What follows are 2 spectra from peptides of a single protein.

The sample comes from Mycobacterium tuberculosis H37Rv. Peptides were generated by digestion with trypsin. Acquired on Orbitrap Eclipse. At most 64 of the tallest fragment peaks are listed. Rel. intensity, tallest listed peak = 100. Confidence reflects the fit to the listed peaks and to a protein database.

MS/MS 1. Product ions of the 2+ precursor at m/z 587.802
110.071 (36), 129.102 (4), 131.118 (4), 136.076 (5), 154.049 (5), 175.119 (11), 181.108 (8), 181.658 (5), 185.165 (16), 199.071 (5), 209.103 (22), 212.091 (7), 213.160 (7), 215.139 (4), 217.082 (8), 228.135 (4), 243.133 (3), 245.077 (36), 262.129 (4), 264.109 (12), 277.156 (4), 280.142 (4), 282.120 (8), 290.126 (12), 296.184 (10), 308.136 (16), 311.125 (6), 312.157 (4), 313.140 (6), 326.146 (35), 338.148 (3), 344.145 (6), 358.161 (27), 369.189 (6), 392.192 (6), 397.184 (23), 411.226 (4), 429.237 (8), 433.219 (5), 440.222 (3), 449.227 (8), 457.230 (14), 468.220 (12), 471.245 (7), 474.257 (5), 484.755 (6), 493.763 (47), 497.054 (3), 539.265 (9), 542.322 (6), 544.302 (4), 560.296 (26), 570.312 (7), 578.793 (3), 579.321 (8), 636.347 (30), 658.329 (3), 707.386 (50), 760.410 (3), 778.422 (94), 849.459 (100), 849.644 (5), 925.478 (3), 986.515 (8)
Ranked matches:
#1 STHAAAGGLFSR - secure, 99%
Matched peaks:
110.071  H immonium
175.119  y1
181.108  internal-HA-CO
209.103  internal-HA
228.135  internal-GGL
280.142  internal-HAA
308.136  b3-H2O
326.146  b3
369.189  a4
392.192  y3-NH3
397.184  b4
457.230  b10²⁺
468.220  b5
484.755  y10-H2O²⁺
493.763  y10²⁺
578.793  p-H2O²⁺
579.321  y5
636.347  y6
707.386  y7
760.410  y8-H2O
778.422  y8
849.459  y9
986.515  y10

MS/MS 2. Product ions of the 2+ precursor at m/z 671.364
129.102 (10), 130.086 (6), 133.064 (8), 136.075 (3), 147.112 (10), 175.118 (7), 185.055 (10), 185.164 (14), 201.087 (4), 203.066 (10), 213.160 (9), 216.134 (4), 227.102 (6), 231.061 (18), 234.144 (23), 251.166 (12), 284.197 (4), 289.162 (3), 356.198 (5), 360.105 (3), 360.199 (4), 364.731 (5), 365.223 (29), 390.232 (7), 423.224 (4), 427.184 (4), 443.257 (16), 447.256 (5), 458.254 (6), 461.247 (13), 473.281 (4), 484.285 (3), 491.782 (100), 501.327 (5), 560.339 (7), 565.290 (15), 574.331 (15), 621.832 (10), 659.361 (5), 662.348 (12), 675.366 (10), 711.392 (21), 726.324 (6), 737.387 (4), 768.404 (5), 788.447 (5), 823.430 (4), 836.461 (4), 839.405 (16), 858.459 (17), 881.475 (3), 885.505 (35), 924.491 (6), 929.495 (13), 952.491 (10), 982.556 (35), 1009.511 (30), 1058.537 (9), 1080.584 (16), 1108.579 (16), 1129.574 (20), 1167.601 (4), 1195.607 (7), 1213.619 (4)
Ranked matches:
#1 ARDYYGLLGVSK - probable, 90%
Matched peaks:
129.102  y1-H2O
130.086  y1-NH3
136.075  Y immonium
147.112  y1
216.134  y2-H2O
234.144  y2
390.232  y4
662.348  p-H2O²⁺
726.324  b6
839.405  b7
924.491  a8
952.491  b8
1009.511  b9
1080.584  a10
1108.579  b10
1195.607  b11
Likely co-fragmented peptide: VLAEAFHIAASGR/2 at m/z 671.37, with y1 175.118, b2 213.160, b3 284.197, y5 461.247, y6 574.331, y7 711.392, b7 768.404, y8 858.459, y9 929.495, y10 1058.537, y11 1129.574

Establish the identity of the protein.
Chaperone protein DnaJ 2 (dnaJ2, P9WNV7).

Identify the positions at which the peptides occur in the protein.
ARDYYGLLGVSK (2-13), STHAAAGGLFSR (363-374).

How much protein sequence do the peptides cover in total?
24 of 382 amino acid residues (6%).